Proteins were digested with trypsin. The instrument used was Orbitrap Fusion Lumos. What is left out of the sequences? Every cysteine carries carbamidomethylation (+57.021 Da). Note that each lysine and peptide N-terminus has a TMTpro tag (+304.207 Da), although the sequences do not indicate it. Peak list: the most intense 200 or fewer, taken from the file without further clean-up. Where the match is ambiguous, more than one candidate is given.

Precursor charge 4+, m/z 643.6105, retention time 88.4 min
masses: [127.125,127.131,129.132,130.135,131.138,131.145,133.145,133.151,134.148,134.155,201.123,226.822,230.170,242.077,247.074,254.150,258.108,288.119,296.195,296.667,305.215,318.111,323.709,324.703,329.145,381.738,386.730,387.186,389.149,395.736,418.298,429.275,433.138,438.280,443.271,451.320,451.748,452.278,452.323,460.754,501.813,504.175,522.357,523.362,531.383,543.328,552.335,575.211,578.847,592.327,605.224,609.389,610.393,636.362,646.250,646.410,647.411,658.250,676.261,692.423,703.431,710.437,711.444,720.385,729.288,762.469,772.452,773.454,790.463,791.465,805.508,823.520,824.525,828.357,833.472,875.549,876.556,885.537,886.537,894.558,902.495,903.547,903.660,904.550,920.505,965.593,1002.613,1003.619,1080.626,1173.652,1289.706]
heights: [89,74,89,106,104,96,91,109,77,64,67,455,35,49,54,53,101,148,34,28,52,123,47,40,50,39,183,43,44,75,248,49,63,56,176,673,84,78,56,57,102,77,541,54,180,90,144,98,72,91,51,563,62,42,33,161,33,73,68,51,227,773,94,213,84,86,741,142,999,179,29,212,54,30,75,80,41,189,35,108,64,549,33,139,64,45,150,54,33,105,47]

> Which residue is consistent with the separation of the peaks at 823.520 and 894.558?
It works out to 71.038, which fits alanine (A) (residue mass 71.037).

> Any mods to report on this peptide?
No, none to report.

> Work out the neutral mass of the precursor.
Mass (neutral) 2570.413 Da, computed as (m/z − 1.00728) × 4.

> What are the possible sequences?
1. ILDGSIVTADMADAAITSAK | 0.99

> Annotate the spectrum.
reporter (127.125), reporter (127.131), reporter (129.132), reporter (130.135), reporter (131.138), reporter (131.145), reporter (133.145), reporter (133.151), reporter (134.148), reporter (134.155), int SI (201.123), int DM (247.074), int ADA (258.108), int TAD (288.119), y3-H2O(2+) (296.195), intact tag (305.215), int ADM (318.111), int ADAA (329.145), int VTAD (387.186), int ADMA (389.149), b1 (418.298), int DMAD (433.138), y1 (451.320), y1 M+1 (452.323), y2 (522.357), y2 M+1 (523.362), b2 (531.383), y3 (609.389), y3 M+1 (610.393), b3 (646.410), b3 M+1 (647.411), y4-H2O (692.423), b4 (703.431), y4 (710.437), y4 M+1 (711.444), a5 (762.469), b5-H2O (772.452), b5-H2O M+1 (773.454), b5 (790.463), b5 M+1 (791.465), y5-H2O (805.508), y5 (823.520), y5 M+1 (824.525), a6 (875.549), a6 M+1 (876.556), b6-H2O (885.537), b6-H2O M+1 (886.537), y6 (894.558), b6 (903.547), b6 M+1 (904.550), y7 (965.593), b7 (1002.613), b7 M+1 (1003.619), y8 (1080.626)

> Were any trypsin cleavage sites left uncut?
No.

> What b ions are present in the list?
b1, b2, b3, b4, b5, b6 and b7.